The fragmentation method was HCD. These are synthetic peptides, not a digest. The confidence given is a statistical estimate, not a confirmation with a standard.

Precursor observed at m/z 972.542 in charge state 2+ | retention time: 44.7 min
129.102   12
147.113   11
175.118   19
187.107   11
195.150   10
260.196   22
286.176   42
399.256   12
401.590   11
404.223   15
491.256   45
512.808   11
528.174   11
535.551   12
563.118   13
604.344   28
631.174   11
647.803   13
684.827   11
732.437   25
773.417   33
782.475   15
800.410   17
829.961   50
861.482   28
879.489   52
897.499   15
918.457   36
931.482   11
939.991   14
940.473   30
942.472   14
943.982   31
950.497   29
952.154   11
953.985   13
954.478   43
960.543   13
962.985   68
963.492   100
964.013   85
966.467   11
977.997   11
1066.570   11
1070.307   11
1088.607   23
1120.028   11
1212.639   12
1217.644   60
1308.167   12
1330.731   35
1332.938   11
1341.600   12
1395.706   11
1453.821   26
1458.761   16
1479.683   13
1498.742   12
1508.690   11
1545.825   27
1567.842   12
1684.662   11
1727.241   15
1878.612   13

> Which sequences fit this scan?
1. SVVLSQLEQVEKLSTQR | 99%

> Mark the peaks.
y1 175.118; y3 404.223; y4 491.256; y5 604.344; y6 732.437; y7 861.482; y8 960.543; y9 1088.607; y10 1217.644; y11 1330.731; y13 1545.825; y13++ 773.417; y14++ 829.961; y15++ 879.489; b2 187.107; b3 286.176; b4 399.256; b11 1212.639; b13 1453.821; b10-NH3 1066.570; precursor-NH3++ 964.013

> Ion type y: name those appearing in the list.
y1, y3, y4, y5, y6, y7, y8, y9, y10, y11, y13, y14 and y15.

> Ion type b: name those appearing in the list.
b2, b3, b4, b11 and b13.